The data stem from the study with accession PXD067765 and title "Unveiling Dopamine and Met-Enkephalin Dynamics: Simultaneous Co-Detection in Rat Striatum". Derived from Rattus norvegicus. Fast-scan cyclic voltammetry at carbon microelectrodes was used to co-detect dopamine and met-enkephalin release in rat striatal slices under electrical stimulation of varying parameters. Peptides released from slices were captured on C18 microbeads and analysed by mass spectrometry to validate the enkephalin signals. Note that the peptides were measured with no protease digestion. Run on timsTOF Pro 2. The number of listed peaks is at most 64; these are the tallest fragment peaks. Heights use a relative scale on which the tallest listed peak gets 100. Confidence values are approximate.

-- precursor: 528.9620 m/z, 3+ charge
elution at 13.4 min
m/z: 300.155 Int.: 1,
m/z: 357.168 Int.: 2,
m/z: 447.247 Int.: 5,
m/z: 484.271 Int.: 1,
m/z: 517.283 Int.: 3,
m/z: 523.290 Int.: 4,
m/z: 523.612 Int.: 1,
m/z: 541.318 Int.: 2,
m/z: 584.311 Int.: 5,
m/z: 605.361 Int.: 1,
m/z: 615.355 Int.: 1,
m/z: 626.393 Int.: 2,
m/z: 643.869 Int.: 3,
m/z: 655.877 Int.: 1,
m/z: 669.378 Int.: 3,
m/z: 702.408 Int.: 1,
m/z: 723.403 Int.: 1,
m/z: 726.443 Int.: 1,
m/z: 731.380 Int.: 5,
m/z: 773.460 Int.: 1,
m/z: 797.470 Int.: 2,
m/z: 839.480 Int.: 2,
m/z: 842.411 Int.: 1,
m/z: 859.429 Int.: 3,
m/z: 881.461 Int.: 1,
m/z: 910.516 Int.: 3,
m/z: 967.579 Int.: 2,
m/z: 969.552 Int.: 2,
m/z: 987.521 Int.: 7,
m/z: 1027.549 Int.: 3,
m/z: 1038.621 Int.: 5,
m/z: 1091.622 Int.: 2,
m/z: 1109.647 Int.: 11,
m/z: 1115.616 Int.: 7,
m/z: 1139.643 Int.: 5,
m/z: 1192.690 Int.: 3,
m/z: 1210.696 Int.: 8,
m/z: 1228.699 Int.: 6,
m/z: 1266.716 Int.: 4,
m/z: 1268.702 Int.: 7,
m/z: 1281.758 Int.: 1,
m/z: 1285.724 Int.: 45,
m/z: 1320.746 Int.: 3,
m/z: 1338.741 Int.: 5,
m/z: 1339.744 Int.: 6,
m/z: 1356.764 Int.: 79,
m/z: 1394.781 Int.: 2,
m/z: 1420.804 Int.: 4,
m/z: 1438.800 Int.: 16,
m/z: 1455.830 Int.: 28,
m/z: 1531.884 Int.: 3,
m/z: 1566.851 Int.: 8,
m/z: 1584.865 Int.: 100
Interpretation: (ac)-SVAGLKKQFHKATQ (0.99)
Modified residues: acetylation on the N-terminus
Monoisotopic mass: 1583.8784 Da
Explained intensity: 83%
Backbone bonds with an ion: 13 of 13
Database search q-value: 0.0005
Order not fixed by the main ion series: none
Peaks accounted for:
1584.865	precursor+
1356.764	y12+
1285.724	y11+
1455.830	y13+
1438.800	b13+
1210.696	y10-H2O+
1268.702	y11-NH3+
1115.616	y9+
987.521	y8+
1228.699	y10+
1339.744	y12-NH3+
1338.741	y12-H2O+
584.311	y5+
731.380	y6+
447.247	y4+
1420.804	b13-H2O+
523.290	precursor-NH3+++
1266.716	b11+
1320.746	b12-NH3+
859.429	y7+
669.378	b12++
357.168	b4+
300.155	b3+
842.411	y7-NH3+
726.443	b7+